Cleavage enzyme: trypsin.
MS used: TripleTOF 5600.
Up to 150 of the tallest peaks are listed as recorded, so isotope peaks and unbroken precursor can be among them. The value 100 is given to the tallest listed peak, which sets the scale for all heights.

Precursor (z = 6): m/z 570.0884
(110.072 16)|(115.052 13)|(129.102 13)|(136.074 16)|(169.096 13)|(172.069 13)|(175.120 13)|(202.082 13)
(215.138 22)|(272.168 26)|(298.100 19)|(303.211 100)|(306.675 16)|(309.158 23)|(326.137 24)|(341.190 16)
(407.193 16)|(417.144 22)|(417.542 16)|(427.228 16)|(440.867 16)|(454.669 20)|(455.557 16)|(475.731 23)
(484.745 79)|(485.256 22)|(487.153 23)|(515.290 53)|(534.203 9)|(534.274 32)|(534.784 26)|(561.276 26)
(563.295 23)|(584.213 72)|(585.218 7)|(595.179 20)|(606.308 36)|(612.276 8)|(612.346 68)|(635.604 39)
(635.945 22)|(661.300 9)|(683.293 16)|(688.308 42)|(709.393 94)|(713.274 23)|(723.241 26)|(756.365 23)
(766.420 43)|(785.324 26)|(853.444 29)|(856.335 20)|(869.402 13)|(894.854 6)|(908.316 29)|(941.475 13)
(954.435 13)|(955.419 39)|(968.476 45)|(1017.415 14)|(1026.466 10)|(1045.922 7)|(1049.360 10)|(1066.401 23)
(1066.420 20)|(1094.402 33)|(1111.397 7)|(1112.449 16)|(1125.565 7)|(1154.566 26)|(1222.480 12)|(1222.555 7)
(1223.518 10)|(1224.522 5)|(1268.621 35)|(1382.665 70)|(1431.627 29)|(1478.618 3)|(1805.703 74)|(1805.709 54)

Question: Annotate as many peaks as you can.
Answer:
175.120,y1 +R
303.211,y2 +K
515.290,y4 +PD
612.346,y5 +P
306.675,y5(2+)
709.393,y6 +P
766.420,y7 +G
853.444,y8 +S
427.228,y8(2+)
968.476,y9 +D
484.745,y9(2+)
534.274,y10(2+) +V
1154.566,y11 +S
606.308,y12(2+) +G
1268.621,y13 +G
1382.665,y15 +GG
756.365,y16(2+) +E
298.100,b2 +HC(cam)
595.179,b4 +HC(cam)
723.241,b5 +Q
908.316,b7 +QG
454.669,b7(2+)
1094.402,b8 +W
1222.480,b9 +K
1805.703,b14
635.604,b15(3+) +V
1017.415,b16(2+) +E
1045.922,b17(2+) +G
475.731,y9-18(2+)
417.144,b3-18
894.854,b14-17(2+)
1066.401,a8
202.082,internal GGS
309.158,internal PPN
407.193,internal PPPD
584.213,internal PPNC(cam)D
110.072,Imm-H
585.218,internal PPNC(cam)D iso1

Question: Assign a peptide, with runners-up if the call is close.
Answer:
#1 HC(cam)HC(cam)QQGWKPPNC(cam)DVEGGGGSVDSGPPPDKR, probability 90%

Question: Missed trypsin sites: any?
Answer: 1 left uncut: after K30.